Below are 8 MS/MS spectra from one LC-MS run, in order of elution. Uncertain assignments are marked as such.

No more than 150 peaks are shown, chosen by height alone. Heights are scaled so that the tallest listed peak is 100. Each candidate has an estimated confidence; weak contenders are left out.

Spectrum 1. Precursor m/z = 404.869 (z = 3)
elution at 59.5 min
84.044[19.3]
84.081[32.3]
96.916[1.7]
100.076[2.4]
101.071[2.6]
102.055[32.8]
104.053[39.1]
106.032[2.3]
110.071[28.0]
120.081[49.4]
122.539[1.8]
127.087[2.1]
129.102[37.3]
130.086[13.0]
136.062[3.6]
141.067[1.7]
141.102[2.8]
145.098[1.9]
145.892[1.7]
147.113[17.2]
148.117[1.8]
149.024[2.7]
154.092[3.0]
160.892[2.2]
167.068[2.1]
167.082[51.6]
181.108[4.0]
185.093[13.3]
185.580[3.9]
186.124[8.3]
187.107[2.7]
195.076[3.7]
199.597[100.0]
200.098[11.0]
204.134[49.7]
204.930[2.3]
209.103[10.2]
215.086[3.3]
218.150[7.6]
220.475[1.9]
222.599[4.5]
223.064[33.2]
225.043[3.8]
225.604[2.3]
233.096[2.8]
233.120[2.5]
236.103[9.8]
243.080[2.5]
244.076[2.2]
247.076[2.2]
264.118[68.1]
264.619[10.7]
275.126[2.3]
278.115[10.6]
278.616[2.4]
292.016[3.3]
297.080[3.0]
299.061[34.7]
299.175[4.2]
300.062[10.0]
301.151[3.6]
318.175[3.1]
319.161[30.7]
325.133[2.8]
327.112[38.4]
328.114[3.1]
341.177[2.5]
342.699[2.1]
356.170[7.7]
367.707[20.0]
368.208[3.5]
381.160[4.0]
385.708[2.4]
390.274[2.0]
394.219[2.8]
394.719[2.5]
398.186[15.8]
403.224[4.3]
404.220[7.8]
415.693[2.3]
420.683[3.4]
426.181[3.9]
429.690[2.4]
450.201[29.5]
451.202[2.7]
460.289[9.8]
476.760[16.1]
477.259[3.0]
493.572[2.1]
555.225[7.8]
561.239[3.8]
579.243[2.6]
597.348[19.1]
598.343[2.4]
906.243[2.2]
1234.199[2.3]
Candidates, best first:
#1 EMFAHHGK(cam)AK (confidence 0.70)
Annotated peaks: 147.113 y1 +K | 218.150 y2 +A | 460.289 y4 +GK(cam) | 597.348 y5 +H | 299.175 y5^2 | 367.707 y6^2 +H | 403.224 y7^2 +A | 476.760 y8^2 +F | 318.175 y8^3 | 129.102 y1-H2O | 130.086 y1-NH3 | 243.080 b2-H2O | 102.055 a1 | 233.096 a2 | 356.170 internal FAH | 84.044 immonium E-H2O | 84.081 immonium K-NH3 | 104.053 immonium M | 110.071 immonium H | 120.081 immonium F | 148.117 y1 iso1 | 368.208 y6^2 iso1 | 477.259 y8^2 iso1

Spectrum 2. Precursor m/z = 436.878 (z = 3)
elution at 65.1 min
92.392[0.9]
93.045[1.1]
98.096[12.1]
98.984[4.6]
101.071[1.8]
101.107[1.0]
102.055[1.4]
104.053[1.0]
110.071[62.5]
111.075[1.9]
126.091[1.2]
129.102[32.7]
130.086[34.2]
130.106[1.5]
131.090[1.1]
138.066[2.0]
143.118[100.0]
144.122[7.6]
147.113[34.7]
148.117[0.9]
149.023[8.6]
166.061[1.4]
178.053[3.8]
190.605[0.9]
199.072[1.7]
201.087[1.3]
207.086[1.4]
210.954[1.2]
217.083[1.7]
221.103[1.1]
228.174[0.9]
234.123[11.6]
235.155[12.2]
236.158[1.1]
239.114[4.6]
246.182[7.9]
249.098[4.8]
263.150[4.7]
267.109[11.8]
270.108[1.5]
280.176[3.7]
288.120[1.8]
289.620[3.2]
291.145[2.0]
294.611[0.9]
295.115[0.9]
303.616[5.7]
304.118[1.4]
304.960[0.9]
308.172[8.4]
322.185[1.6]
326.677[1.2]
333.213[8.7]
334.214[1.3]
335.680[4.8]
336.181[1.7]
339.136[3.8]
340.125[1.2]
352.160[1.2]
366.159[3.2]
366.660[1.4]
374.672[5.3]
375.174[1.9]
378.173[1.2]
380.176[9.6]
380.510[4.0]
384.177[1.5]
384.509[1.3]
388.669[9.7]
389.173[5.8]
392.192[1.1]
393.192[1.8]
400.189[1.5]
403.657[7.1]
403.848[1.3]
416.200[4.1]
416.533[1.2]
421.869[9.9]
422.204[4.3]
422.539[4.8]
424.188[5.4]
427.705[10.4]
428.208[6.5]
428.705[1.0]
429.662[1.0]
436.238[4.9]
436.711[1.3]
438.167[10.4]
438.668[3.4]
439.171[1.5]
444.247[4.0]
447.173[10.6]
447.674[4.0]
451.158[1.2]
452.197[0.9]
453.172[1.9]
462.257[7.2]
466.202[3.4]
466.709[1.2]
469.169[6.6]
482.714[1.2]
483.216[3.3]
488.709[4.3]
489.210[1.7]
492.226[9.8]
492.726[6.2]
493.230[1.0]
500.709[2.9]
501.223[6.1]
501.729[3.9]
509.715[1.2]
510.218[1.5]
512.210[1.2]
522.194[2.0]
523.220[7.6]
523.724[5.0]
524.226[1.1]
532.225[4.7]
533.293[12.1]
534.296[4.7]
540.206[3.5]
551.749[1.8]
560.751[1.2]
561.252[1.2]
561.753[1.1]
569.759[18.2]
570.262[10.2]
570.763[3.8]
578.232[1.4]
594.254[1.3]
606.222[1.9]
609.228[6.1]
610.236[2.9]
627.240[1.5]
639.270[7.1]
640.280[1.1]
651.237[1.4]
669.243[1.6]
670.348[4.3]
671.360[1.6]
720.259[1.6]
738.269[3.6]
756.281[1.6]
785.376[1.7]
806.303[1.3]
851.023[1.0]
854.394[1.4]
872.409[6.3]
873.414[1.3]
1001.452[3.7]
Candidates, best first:
#1 (cam)-LHESDHAESVK (confidence 0.85)
Annotated peaks: 147.113 y1 +K | 246.182 y2 +V | 333.213 y3 +S | 462.257 y4 +E | 533.293 y5 +A | 670.348 y6 +H | 335.680 y6^2 | 785.376 y7 +D | 393.192 y7^2 | 872.409 y8 +S | 1001.452 y9 +E | 569.759 y10^2 +H | 380.176 y10^3 | 308.172 b2 +(cam)-LH | 639.270 b5 +ESD | 388.669 b6^2 +H | 424.188 b7^2 +A | 488.709 b8^2 +E | 532.225 b9^2 +S | 129.102 y1-H2O | 130.086 y1-NH3 | 444.247 y4-H2O | 326.677 y6-H2O^2 | 854.394 y8-H2O | 427.705 y8-H2O^2 | 492.226 y9-H2O^2 | 560.751 y10-H2O^2 | 523.220 b9-H2O^2 | 143.118 a1 | 280.176 a2 | 199.072 internal ES-H2O | 201.087 internal AE | 217.083 internal ES | 239.114 internal HE-CO | 249.098 internal HE-H2O | 267.109 internal HE | 270.108 internal AES-H2O | 288.120 internal AES | 340.125 internal SDH | 453.172 internal DHAE | 469.169 internal HESD | 101.107 immonium K | 102.055 immonium E | 110.071 immonium H | 111.075 immonium H iso1 | 130.106 y1-H2O iso1 | 131.090 y1-NH3 iso1 | 144.122 a1 iso1 | 148.117 y1 iso1 | 334.214 y3 iso1 | 336.181 y6^2 iso1 | 380.510 y10^3 iso1 | 389.173 b6^2 iso1 | 428.208 y8-H2O^2 iso1 | 489.210 b8^2 iso1 | 492.726 y9-H2O^2 iso1 | 493.230 y9-H2O^2 iso2 | 523.724 b9-H2O^2 iso1 | 524.226 b9-H2O^2 iso2 | 534.296 y5 iso1 | 561.252 y10-H2O^2 iso1 | 561.753 y10-H2O^2 iso2 | 570.262 y10^2 iso1 | 570.763 y10^2 iso2 | 873.414 y8 iso1

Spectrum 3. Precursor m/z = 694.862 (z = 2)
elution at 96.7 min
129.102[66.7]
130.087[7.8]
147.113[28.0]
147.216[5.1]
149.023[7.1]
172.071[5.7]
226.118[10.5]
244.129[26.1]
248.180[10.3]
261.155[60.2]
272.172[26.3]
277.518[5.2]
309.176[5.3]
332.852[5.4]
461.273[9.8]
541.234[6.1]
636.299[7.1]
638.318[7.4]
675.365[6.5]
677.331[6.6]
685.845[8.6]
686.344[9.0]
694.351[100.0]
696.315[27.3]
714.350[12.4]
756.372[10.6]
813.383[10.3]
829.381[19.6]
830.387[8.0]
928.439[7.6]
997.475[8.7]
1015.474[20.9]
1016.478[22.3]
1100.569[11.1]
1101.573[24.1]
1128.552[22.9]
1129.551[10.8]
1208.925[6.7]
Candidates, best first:
#1 ITNNRN(deam)DVSINK (confidence 0.90)
#2 ITNN(deam)RNDVSINK (confidence 0.05)
These differ only in where the modification sits.
Annotated peaks for the leading candidate: 147.113 y1 +K | 261.155 y2 +N | 461.273 y4 +SI | 675.365 y6 +DV | 638.318 y11^2 | 714.350 b6 | 829.381 b7 +D | 928.439 b8 +V | 1015.474 b9 +S | 1128.552 b10 +I | 129.102 y1-H2O | 130.087 y1-NH3 | 244.129 y2-NH3 | 997.475 b9-H2O | 1100.569 a10 | 685.845 prec-H2O^2 | 686.344 prec-NH3^2 | 830.387 b7 iso1 | 1016.478 b9 iso1 | 1129.551 b10 iso1

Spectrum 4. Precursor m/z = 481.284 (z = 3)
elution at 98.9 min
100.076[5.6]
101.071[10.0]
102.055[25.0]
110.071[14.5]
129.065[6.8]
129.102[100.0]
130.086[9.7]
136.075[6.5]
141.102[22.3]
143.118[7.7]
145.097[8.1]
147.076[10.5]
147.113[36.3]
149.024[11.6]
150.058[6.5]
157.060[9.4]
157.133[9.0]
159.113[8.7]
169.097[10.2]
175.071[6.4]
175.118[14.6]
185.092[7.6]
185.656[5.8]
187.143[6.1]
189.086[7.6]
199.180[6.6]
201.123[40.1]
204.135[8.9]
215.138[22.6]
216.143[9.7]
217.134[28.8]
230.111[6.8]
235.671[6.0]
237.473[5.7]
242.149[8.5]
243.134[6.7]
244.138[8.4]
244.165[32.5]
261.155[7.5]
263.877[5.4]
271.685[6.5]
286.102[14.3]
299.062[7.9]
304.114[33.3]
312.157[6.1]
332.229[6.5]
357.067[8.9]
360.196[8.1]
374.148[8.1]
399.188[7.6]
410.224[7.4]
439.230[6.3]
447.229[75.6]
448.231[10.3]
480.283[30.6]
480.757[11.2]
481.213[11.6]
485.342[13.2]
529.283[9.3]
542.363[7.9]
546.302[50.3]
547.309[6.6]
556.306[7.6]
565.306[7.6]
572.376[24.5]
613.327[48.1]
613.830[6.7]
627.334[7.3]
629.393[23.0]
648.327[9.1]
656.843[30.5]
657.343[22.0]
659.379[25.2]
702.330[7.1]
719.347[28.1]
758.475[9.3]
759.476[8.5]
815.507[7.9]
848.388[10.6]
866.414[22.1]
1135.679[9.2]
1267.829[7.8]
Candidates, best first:
#1 K(cam)AVEAQSVSPLKK (confidence 0.15)
#2 KAVEAQSVSPLK(cam)K (confidence 0.10)
#3 (cam)-KAVEAQSVSPLKK (confidence 0.10)
#4 KAVE(cam)AQSVSPLKK (confidence 0.05)
These differ only in where the modification sits.
Annotated peaks for the leading candidate: 147.113 y1 +K | 485.342 y4 +PLK | 572.376 y5 +S | 758.475 y7 +SV | 243.134 b4^2 | 556.306 b5 +A | 129.102 y1-H2O | 130.086 y1-NH3 | 101.071 immonium Q | 102.055 immonium E | 759.476 y7 iso1

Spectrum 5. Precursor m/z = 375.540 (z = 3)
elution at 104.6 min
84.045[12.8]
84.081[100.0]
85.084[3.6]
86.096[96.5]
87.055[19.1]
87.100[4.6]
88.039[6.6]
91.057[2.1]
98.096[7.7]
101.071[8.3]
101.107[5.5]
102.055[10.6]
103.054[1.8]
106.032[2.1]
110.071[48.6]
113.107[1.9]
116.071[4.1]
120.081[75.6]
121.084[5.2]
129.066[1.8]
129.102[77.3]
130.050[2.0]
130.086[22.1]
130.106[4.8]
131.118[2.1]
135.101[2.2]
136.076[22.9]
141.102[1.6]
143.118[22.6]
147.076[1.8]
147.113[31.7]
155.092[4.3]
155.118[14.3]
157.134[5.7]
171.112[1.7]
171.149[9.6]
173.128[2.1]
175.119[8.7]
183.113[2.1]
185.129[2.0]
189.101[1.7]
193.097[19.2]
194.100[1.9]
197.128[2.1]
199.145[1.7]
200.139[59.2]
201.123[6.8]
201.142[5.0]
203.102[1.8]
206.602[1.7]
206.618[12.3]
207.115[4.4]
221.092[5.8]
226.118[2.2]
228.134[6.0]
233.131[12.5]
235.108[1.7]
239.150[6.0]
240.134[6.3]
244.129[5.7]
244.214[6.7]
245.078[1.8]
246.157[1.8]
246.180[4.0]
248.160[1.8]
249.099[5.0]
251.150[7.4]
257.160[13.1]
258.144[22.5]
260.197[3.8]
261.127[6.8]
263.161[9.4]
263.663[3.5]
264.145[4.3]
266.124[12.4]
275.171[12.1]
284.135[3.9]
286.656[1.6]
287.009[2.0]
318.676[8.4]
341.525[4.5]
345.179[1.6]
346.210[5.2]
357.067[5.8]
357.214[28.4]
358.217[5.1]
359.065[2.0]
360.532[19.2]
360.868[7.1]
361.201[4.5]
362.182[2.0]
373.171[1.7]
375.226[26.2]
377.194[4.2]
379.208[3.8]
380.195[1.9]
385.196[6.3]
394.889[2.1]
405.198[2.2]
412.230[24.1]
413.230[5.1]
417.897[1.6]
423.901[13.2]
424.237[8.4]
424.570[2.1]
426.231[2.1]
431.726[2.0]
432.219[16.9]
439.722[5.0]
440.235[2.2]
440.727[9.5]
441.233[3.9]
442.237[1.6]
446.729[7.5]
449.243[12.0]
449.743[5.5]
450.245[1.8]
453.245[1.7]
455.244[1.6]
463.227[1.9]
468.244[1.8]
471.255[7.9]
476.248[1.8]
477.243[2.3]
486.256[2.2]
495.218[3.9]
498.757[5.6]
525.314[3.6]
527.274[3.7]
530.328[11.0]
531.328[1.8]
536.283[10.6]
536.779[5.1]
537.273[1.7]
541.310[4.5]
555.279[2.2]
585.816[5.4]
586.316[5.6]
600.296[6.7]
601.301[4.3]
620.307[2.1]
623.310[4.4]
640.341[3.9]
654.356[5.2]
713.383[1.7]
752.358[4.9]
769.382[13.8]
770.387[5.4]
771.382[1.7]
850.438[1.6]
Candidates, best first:
#1 (cam)-GLKDELHQK (confidence 0.70)
Annotated peaks: 147.113 y1 +K | 275.171 y2 +Q | 412.230 y3 +H | 206.618 y3^2 | 525.314 y4 +L | 263.161 y4^2 | 654.356 y5 +E | 769.382 y6 +D | 385.196 y6^2 | 449.243 y7^2 +K | 228.134 b2 +(cam)-GL | 471.255 b4 +KD | 600.296 b5 +E | 713.383 b6 +L | 850.438 b7 +H | 129.102 y1-H2O | 130.086 y1-NH3 | 257.160 y2-H2O | 258.144 y2-NH3 | 318.676 y5-H2O^2 | 752.358 y6-NH3 | 440.235 y7-H2O^2 | 440.727 y7-NH3^2 | 453.245 b4-H2O | 87.055 a1 | 200.139 a2 | 357.214 internal LKD | 362.182 internal ELH-H2O | 373.171 internal KDE | 379.208 internal LHQ | 380.195 internal ELH | 486.256 internal LKDE | 495.218 internal DELH | 84.045 immonium E-H2O | 84.081 immonium K-NH3 | 86.096 immonium L/I | 88.039 immonium D | 101.071 immonium Q | 101.107 immonium K | 102.055 immonium E | 110.071 immonium H | 85.084 immonium K-NH3 iso1 | 87.100 immonium L/I iso1 | 130.106 y1-H2O iso1 | 201.142 a2 iso1 | 263.663 y4^2 iso1 | 358.217 internal LKD iso1 | 413.230 y3 iso1 | 441.233 y7-NH3^2 iso1 | 449.743 y7^2 iso1 | 450.245 y7^2 iso2 | 601.301 b5 iso1 | 770.387 y6 iso1

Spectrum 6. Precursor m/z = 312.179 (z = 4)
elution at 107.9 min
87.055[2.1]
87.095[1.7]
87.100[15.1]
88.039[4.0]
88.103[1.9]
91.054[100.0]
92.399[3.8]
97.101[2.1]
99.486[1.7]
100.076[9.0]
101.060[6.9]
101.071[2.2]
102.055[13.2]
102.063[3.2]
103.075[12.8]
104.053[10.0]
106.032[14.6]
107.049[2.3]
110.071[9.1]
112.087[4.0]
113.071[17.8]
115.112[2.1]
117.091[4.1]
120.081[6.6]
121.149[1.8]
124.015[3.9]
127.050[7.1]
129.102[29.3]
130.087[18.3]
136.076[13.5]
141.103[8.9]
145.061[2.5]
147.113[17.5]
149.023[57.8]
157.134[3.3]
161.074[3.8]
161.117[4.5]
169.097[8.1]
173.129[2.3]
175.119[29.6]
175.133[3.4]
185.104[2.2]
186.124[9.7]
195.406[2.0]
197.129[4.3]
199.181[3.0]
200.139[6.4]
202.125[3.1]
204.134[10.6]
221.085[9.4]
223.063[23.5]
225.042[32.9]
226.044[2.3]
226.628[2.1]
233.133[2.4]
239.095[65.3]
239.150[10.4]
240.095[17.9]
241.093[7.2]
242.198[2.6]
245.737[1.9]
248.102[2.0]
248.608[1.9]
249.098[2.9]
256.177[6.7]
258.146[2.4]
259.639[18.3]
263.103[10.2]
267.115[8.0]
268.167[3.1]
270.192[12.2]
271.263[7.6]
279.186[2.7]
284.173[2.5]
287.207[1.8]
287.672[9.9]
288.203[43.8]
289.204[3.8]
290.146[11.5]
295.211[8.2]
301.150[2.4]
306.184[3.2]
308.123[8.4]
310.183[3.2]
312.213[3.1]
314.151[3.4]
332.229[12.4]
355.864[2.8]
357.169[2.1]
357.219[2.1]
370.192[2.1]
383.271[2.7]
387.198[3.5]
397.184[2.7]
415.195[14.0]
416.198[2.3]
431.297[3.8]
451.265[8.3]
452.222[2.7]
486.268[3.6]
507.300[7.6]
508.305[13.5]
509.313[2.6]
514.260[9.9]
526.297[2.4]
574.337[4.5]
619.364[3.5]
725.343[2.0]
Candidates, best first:
#1 VREELGMVK(cam)K (confidence 0.40)
Annotated peaks: 147.113 y1 +K | 332.229 y2 +K(cam) | 431.297 y3 +V | 619.364 y5 +GM | 310.183 y5^2 | 256.177 b2 +VR | 514.260 b4 +EE | 129.102 y1-H2O | 130.087 y1-NH3 | 239.150 b2-NH3 | 120.081 b2-NH3^2 | 486.268 a4 | 102.055 immonium E | 104.053 immonium M | 112.087 immonium R-NH3

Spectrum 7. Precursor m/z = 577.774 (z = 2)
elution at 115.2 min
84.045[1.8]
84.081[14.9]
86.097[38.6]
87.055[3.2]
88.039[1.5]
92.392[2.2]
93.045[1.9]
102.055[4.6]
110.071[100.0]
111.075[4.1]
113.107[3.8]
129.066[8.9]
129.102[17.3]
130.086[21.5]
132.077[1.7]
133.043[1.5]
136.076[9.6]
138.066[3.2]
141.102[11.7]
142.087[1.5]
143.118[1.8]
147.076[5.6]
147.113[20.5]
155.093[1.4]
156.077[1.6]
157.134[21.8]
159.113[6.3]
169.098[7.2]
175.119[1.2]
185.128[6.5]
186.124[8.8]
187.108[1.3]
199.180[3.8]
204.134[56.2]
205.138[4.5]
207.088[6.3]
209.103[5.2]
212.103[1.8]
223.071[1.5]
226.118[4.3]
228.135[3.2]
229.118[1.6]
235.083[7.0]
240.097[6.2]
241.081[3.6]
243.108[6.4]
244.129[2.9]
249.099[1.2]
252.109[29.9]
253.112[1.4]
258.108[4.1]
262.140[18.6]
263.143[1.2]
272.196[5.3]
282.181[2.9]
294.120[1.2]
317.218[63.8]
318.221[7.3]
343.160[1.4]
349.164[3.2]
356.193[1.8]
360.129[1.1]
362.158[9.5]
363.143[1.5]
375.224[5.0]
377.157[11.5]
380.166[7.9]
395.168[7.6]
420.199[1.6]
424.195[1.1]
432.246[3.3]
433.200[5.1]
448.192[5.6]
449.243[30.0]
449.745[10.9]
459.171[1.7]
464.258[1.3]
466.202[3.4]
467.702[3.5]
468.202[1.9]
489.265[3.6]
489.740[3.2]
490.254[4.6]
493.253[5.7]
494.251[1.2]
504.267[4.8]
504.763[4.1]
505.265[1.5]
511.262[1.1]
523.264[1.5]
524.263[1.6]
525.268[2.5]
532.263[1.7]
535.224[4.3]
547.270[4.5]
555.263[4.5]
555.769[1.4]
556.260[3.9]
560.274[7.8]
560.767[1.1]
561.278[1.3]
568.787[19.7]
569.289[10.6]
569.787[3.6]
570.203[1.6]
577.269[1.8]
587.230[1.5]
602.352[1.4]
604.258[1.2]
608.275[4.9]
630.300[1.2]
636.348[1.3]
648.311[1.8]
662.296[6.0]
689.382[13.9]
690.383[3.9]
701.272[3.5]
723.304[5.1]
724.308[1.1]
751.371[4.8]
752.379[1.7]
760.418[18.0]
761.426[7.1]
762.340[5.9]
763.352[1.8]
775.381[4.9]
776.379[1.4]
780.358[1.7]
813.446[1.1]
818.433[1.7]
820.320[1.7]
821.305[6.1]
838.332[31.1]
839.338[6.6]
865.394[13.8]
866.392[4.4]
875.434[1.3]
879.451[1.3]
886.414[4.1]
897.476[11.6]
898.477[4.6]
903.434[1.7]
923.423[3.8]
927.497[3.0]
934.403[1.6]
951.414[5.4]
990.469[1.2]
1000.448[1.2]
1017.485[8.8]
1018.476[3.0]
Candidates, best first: none found

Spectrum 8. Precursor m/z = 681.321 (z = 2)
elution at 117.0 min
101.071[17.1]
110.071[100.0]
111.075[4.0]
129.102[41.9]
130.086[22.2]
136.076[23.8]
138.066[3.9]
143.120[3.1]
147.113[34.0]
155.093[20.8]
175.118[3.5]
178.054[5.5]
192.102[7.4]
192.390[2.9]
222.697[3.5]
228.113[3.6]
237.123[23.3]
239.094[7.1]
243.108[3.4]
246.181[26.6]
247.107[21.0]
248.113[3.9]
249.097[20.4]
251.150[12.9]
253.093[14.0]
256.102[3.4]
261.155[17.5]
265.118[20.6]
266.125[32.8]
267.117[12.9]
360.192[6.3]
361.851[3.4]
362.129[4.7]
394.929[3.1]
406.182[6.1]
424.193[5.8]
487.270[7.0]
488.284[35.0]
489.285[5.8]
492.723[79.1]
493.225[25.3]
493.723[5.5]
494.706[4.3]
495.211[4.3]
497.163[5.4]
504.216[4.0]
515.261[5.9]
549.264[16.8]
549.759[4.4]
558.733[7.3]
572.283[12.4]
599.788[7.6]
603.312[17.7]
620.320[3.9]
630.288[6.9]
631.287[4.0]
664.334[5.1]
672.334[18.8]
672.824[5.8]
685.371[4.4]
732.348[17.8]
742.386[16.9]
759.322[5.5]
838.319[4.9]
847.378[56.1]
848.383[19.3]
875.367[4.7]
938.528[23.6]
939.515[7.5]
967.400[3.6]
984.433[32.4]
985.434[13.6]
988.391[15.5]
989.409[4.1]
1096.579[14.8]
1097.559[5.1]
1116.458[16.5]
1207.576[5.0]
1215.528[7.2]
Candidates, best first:
#1 YTIHDEN(deam)NQVK (confidence 0.90)
#2 YTIHDENN(deam)QVK (confidence 0.05)
These differ only in where the modification sits.
Annotated peaks for the leading candidate: 147.113 y1 +K | 246.181 y2 +V | 488.284 y4 +NQ | 603.312 y5 +N(deam) | 732.348 y6 +E | 847.378 y7 +D | 424.193 y7^2 | 984.433 y8 +H | 492.723 y8^2 | 549.264 y9^2 +I | 599.788 y10^2 +T | 265.118 b2 +YT | 515.261 b4 +IH | 630.288 b5 +D | 494.706 b8^2 +EN(deam)N | 1116.458 b9 +Q | 558.733 b9^2 | 1215.528 b10 +V | 129.102 y1-H2O | 130.086 y1-NH3 | 247.107 b2-H2O | 360.192 b3-H2O | 237.123 a2 | 243.108 internal NQ | 251.150 internal IH | 253.093 internal HD | 497.163 internal HDEN(deam) | 101.071 immonium Q | 110.071 immonium H | 136.076 immonium Y | 111.075 immonium H iso1 | 248.113 b2-H2O iso1 | 489.285 y4 iso1 | 493.225 y8^2 iso1 | 493.723 y8^2 iso2 | 495.211 b8^2 iso1 | 631.287 b5 iso1 | 848.383 y7 iso1 | 985.434 y8 iso1

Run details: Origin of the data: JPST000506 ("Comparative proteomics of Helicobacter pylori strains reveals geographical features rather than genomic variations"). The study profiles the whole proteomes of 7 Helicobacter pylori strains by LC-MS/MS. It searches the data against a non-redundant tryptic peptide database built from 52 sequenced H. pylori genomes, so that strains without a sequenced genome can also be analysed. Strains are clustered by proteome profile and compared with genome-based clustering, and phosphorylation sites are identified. The sample: organism: Helicobacter pylori. Proteins were digested with trypsin.